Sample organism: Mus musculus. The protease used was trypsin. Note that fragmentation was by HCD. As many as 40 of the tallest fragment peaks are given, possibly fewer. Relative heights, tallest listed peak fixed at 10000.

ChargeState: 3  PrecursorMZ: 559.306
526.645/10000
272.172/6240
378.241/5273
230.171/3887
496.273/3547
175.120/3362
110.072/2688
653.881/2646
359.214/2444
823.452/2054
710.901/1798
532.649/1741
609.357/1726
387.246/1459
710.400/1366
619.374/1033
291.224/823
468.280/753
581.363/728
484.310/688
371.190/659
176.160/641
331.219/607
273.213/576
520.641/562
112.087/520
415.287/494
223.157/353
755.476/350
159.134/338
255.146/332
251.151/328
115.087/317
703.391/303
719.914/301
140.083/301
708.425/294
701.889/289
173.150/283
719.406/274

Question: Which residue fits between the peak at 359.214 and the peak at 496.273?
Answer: Measured gap 137.059 versus residue mass 137.059: a match to histidine (H).

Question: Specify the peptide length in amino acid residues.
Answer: 10 residues long.

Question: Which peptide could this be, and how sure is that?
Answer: [+229.1629]-EHLVDGK[+229.1629]S[+79.9663]PR
Confidence in the match: near certain, 99%

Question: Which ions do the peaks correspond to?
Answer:
526.645	precursor-H3PO4^3
272.172	y(2)
378.241	y(5)-H3PO4^2
230.171	intact tag
496.273	b(2)
175.120	y(1)
110.072	imm(H)
653.881	b(8)-H3PO4^2
359.214	b(1)
823.452	b(5)
609.357	b(3)
619.374	b(7)^2
468.280	a(2)
581.363	a(3)
331.219	a(1)
112.087	imm(R-NH3)
415.287	internal-GK[+229.1629]
223.157	internal-HL-CO
755.476	y(5)-H3PO4
255.146	y(2)-NH3
251.151	internal-HL
708.425	b(4)

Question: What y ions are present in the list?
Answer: y1 and y2.